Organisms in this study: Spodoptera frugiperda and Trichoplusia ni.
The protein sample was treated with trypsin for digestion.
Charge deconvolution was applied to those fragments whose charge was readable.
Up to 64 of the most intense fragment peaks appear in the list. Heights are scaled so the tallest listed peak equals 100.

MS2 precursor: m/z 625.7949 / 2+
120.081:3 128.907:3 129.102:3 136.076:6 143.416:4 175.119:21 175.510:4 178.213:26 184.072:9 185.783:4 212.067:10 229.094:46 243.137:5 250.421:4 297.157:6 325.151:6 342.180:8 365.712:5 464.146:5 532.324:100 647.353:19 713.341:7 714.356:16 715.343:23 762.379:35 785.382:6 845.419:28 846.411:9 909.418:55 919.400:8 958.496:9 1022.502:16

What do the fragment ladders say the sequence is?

The precursor at m/z 625.7949 with charge 2+ has a neutral mass of 1249.575 Da.

Beginning at water plus a proton (19.018), read the y ions from the C-terminus:
y1 175.119: +156.101 = R
y ion 532.324: +357.205 = an unread stretch
y ion 647.353: +115.029 = D
y ion 762.379: +115.026 = D
y ion 909.418: +147.039 = M(+15.99)
y ion 1022.502: +113.084 = L/I
Whole peptide (MH+) minus the last y ion: 228.08 = a mass that would fit M + P, or N + N

b series, N-terminal end first, starting from the mass of a proton (1.007):
b2 229.094: +228.087 = a mass that would fit M + P, or N + N
b3 342.180: +113.086 = L/I

The steps fix (228.087 Da)LM[Oxidation]DD(357.205 Da)R, where a mass stands for residues that they leave open. Read L as L or I.

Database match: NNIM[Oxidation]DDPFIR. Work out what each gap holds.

228.087 = NN (calculated 228.086)
357.205 = PFI (calculated 357.205)
Calculated mass 1249.576 Da; observed 1249.575 Da.

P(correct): 0.99
Peak labels: 175.12 [y1] | 532.32 [y4] | 647.35 [y5] | 762.38 [y6] | 909.42 [y7] | 1022.50 [y8] | 229.09 [b2] | 342.18 [b3] | 845.42 [y7-CH4SO] | 958.50 [y8-CH4SO] | 212.07 [b2-NH3] | 325.15 [b3-NH3] | 120.08 [immonium F]